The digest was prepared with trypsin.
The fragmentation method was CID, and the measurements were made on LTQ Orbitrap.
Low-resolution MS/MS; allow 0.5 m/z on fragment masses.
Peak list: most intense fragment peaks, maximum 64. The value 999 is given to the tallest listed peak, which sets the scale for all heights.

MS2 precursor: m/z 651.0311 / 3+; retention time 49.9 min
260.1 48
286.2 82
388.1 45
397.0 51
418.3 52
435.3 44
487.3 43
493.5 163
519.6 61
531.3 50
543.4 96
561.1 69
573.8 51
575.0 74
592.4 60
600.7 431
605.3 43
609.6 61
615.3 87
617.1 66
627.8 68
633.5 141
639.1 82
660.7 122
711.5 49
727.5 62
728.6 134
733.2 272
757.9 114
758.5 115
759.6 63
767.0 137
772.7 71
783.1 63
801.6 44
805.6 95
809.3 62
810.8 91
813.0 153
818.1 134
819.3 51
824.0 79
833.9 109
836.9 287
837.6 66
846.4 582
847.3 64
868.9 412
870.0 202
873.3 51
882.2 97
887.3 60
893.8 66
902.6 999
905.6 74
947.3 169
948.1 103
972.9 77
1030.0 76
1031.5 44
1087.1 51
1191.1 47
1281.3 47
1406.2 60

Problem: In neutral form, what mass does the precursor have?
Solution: Using (m/z − 1.00728) × 3, the mass is 1950.071 Da.

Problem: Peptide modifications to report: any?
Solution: No modifications to list.

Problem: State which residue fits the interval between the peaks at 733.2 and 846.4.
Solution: A difference of 113.2 is observed; it matches leucine or isoleucine (L/I), residue mass 113.1.

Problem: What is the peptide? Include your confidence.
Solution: TLATGVAGFSVTIDSLSAIK (99%)

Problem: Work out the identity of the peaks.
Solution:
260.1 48 y2+
286.2 82 b3+
388.1 45 ?
397.0 51 ?
418.3 52 y4+
435.3 44 ?
487.3 43 ?
493.5 163 b11-H2O++
519.6 61 ?
531.3 50 y5+
543.4 96 b6+
561.1 69 ?
573.8 51 ?
575.0 74 ?
592.4 60 ?
600.7 431 b13-H2O++
605.3 43 ?
609.6 61 b13++
615.3 87 ?
617.1 66 ?
627.8 68 ?
633.5 141 ?
639.1 82 ?
660.7 122 y13-H2O++ or y13-NH3++
711.5 49 ?
727.5 62 ?
728.6 134 ?
733.2 272 y7+
757.9 114 ?
758.5 115 b16-H2O++
759.6 63 ?
767.0 137 ?
772.7 71 ?
783.1 63 y16++
801.6 44 ?
805.6 95 ?
809.3 62 ?
810.8 91 b17++
813.0 153 ?
818.1 134 b9+
819.3 51 b9+ M+1
824.0 79 ?
833.9 109 y17++
836.9 287 ?
837.6 66 ?
846.4 582 y8+
847.3 64 y8+ M+1
868.9 412 y18++
870.0 202 ?
873.3 51 ?
882.2 97 ?
887.3 60 b10-H2O+
893.8 66 b19-H2O++
902.6 999 b19++
905.6 74 ?
947.3 169 y9+
948.1 103 y9+ M+1
972.9 77 ?
1030.0 76 ?
1031.5 44 ?
1087.1 51 ?
1191.1 47 ?
1281.3 47 ?
1406.2 60 ?

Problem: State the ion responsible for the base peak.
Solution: Ion: b19++. m/z: 902.6. Corresponds to the first 19 residues (TLATGVAGFSVTIDSLSAI), charge 2+.

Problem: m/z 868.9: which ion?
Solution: The ion observed at m/z 868.9 is y18++. It represents the last 18 residues (ATGVAGFSVTIDSLSAIK), charge 2+.

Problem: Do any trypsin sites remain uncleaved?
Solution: The peptide contains none.